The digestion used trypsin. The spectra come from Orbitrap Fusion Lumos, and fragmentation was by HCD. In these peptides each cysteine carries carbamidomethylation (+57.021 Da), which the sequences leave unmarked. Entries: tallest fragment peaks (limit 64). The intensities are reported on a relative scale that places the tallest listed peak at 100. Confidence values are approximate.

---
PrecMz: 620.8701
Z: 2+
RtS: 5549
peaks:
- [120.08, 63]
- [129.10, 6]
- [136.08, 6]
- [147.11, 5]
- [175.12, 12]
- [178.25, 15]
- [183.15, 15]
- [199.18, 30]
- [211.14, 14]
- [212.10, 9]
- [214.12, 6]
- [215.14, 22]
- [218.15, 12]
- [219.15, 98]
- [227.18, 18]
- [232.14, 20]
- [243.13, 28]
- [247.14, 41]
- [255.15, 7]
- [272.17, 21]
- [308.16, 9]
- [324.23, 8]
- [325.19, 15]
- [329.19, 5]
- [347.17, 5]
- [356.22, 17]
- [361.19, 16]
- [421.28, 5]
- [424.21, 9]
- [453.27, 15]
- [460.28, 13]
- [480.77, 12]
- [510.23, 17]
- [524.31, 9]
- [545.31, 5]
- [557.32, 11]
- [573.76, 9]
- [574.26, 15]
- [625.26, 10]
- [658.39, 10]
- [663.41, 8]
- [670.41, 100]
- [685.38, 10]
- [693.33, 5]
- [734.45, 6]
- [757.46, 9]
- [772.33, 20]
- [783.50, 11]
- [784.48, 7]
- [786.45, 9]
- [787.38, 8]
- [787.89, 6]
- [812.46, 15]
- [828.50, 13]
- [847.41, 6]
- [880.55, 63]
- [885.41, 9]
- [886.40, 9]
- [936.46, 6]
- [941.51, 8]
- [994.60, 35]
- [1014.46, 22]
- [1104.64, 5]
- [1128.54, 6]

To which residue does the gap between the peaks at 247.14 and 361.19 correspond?
The interval measures 114.05 and matches asparagine (N), residue mass 114.04.

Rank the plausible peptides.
{"FVNPLPLLEAK": 0.99}

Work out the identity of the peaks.
120.08 Imm-F, 129.10 y1-H2O+, 147.11 y1+, 183.15 int(PL-CO), 199.18 int(LL-CO), 211.14 int(PL), 212.10 int(NP), 214.12 int(VN), 215.14 int(LE-CO), 218.15 y2+, 219.15 a2+, 227.18 int(LL), 243.13 int(LE), 247.14 b2+, 324.23 int(LPL), 325.19 int(NPL), 356.22 int(LLE), 361.19 b3+, 421.28 int(PLPL), 453.27 int(PLLE), 460.28 y4+, 524.31 int(PLLEA), 663.41 int(PLPLLE), 670.41 y6+, 783.50 y7+, 880.55 y8+, 994.60 y9+